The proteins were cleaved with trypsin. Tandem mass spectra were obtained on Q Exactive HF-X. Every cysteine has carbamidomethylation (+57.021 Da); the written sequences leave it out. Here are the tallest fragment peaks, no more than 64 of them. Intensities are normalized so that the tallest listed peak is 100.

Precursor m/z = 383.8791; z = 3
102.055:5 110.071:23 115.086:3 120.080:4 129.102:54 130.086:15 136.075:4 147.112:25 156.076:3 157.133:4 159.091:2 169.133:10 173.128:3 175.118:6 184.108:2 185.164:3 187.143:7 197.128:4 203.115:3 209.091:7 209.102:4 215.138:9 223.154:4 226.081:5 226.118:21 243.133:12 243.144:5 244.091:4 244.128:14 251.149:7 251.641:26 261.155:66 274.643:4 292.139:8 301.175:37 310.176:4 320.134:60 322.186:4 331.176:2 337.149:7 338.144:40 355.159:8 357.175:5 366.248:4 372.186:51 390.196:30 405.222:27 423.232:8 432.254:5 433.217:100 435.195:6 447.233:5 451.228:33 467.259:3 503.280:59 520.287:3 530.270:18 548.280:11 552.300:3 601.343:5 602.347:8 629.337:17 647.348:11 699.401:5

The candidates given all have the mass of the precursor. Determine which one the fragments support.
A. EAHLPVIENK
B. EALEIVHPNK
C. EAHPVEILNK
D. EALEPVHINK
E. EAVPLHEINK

A. Matching the b and y ions to the spectrum gives 12 for A, 2 for B, 4 for C, 2 for D and 4 for E.

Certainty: almost certain
Assignments: 102.06 [a1] | 110.07 [Imm-H] | 129.10 [y1-H2O] | 130.09 [y1-NH3] | 147.11 [y1] | 169.13 [internal-PV-CO] | 197.13 [internal-PV] | 209.10 [internal-AH] | 215.14 [internal-IE-CO] | 223.15 [internal-HL-CO] | 226.08 [internal-EN-H2O] | 226.12 [b4++] | 243.13 [internal-IE] | 243.14 [y2-H2O] | 244.09 [internal-EN] | 244.13 [y2-NH3] | 251.15 [internal-HL] | 261.16 [y2] | 274.64 [b5++] | 320.13 [b3-H2O] | 322.19 [internal-AHL] | 338.14 [b3] | 357.18 [internal-IEN] | 372.19 [y3-H2O] | 390.20 [y3] | 423.23 [a4] | 433.22 [b4-H2O] | 451.23 [b4] | 503.28 [y4] | 520.29 [a5] | 530.27 [b5-H2O] | 548.28 [b5] | 602.35 [y5] | 629.34 [b6-H2O] | 647.35 [b6] | 699.40 [y6]